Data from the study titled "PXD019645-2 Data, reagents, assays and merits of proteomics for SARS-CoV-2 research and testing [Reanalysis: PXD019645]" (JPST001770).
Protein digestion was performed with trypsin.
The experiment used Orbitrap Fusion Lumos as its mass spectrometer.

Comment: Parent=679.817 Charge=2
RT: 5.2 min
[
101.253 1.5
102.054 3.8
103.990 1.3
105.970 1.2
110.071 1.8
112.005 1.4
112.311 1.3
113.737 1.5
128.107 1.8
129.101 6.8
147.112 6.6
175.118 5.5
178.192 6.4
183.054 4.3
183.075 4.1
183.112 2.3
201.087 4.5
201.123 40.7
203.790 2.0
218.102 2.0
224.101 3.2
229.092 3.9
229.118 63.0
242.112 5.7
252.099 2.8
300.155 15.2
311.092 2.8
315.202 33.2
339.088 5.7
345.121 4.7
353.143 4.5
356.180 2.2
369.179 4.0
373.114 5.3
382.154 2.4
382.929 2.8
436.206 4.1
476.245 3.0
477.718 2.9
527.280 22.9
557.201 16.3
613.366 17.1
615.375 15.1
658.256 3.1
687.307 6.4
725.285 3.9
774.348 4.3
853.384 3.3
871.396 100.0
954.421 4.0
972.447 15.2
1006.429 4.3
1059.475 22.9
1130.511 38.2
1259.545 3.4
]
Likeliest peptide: VEASTPSC[Carbamidomethyl]PDPAK
Reliability: 99%
Chemical formula: C56H91N15O22S
Calculated mass: 1357.6184 Da
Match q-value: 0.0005
Measured neutral mass: 1357.619 Da
Residues whose order the peaks leave open: P9-D10, P11-A12
Annotated peaks: 102.054 is imm E; 129.101 is y1-H2O; 147.112 is y1; 183.075 is internal EA-H2O; 201.087 is internal EA; 201.123 is a2; 229.118 is b2; 300.155 is b3; 315.202 is y3; 345.121 is internal PSC[Carbamidomethyl]; 369.179 is b4-H2O; 373.114 is internal C[Carbamidomethyl]PD; 436.206 is y8++; 477.718 is y9-H2O++; 527.280 is y5; 557.201 is internal PSC[Carbamidomethyl]PD; 687.307 is y6; 774.348 is y7; 853.384 is y8-H2O; 871.396 is y8; 954.421 is y9-H2O; 972.447 is y9; 1059.475 is y10; 1130.511 is y11; 1259.545 is y12